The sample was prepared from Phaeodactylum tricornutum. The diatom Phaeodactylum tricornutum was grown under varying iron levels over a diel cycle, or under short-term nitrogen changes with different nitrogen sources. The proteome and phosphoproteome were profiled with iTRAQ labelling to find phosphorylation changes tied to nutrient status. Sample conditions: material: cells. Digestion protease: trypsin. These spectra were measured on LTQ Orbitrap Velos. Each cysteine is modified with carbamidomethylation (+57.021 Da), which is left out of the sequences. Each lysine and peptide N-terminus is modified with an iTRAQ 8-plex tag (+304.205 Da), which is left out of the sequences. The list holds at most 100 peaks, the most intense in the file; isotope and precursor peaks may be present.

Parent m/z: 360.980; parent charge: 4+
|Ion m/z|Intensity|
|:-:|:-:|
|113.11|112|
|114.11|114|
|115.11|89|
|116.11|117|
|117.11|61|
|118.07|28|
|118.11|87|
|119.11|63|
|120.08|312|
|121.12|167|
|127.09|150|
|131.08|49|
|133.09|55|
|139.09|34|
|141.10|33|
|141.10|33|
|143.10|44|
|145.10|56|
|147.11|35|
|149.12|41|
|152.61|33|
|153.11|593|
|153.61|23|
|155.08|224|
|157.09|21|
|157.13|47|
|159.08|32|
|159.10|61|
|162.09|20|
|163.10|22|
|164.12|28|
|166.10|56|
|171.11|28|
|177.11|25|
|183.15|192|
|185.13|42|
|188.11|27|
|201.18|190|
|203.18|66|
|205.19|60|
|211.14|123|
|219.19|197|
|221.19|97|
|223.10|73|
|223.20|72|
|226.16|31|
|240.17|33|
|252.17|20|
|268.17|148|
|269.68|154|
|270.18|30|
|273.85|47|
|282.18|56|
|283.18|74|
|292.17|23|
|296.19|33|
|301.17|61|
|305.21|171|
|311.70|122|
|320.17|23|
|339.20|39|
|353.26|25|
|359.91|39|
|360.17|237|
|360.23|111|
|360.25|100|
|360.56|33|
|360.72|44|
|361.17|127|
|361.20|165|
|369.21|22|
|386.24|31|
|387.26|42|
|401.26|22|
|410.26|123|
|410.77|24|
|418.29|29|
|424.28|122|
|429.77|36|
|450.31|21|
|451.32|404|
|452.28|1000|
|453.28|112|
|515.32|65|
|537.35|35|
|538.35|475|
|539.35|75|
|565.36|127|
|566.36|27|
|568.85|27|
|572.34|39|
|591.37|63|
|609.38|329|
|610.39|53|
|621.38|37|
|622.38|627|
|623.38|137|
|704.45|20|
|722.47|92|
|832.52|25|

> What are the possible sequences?
FLGPLASK, 0.99

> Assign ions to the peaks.
451.32 [y1], 226.16 [y1²⁺], 538.35 [y2], 269.68 [y2²⁺], 609.38 [y3], 722.47 [y4], 410.26 [y5²⁺], 452.28 [b1], 565.36 [b2], 622.38 [b3], 832.52 [b5], 591.37 [y3-H2O], 296.19 [y3-H2O²⁺], 704.45 [y4-H2O], 401.26 [y5-H2O²⁺], 429.77 [y6-H2O²⁺], 424.28 [a1], 127.09 [internal-GP-CO], 131.08 [internal-AS-CO], 155.08 [internal-GP], 157.13 [internal-LA-CO], 159.08 [internal-AS], 171.11 [internal-LG], 183.15 [internal-PL-CO], 185.13 [internal-LA], 211.14 [internal-PL], 268.17 [internal-LGP], 282.18 [internal-PLA], 305.21 [intact tag], 113.11 [tag reporter], 114.11 [tag reporter], 115.11 [tag reporter], 116.11 [tag reporter], 117.11 [tag reporter], 118.11 [tag reporter], 119.11 [tag reporter], 121.12 [tag reporter], 270.18 [y2²⁺ 13C], 410.77 [y5²⁺ 13C], 453.28 [b1 13C], 539.35 [y2 13C], 566.36 [b2 13C], 610.39 [y3 13C], 623.38 [b3 13C]